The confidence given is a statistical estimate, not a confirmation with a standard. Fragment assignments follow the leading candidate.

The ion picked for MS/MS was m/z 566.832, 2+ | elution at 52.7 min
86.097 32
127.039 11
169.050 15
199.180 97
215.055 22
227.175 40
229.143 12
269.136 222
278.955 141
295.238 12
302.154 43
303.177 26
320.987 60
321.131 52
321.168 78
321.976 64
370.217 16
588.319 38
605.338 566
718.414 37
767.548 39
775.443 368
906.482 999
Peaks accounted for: y5 at 605.34, y5(2+) at 303.18, y6 at 718.41, y7 at 775.44, y8 at 906.48, b2 at 227.18, y5-NH3 at 588.32, a2 at 199.18, internal IMG at 302.15, imm. L/I at 86.10
Hits:
1. LIMGLPLYGR	highly likely
Modified residues: none
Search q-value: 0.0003
Measured neutral mass: 1131.649 Da

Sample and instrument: The protease used was trypsin. Mass spectrometer: Q Exactive.